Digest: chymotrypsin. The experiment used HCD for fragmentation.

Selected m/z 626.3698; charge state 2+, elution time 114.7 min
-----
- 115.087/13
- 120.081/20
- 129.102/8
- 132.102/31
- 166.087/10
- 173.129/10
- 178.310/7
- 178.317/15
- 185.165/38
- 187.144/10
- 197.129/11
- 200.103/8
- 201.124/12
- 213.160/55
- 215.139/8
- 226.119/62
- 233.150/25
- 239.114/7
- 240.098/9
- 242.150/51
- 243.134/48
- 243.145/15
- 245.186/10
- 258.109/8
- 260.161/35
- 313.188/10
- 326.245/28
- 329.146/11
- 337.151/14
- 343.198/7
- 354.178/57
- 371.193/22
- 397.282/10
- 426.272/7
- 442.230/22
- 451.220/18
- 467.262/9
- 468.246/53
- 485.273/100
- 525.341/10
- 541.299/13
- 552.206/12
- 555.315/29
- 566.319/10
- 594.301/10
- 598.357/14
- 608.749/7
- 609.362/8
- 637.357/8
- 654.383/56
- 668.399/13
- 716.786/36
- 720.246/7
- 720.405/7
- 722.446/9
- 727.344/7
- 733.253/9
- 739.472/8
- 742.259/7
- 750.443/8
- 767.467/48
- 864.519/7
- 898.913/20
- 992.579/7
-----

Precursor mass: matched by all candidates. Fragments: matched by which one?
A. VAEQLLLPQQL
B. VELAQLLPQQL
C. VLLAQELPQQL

C

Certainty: confident, 99%
Peak assignments: {"y1": 132.102, "a2": 185.165, "int. AQ": 200.103, "b2": 213.160, "int. PQ": 226.119, "int. QE-H2O": 240.098, "y2-H2O": 242.150, "y2-NH3": 243.134, "int. QE": 258.109, "y2": 260.161, "int. LAQ": 313.188, "b3": 326.245, "int. AQE": 329.146, "int. PQQ": 354.178, "y3-NH3": 371.193, "b4": 397.282, "int. LLAQ": 426.272, "int. LAQE": 442.230, "y4-H2O": 467.262, "y4-NH3": 468.246, "y4": 485.273, "b5": 525.341, "y5": 598.357, "b6-NH3": 637.357, "b6": 654.383, "a7": 739.472, "b7-NH3": 750.443, "b7": 767.467, "b8": 864.519, "b9": 992.579}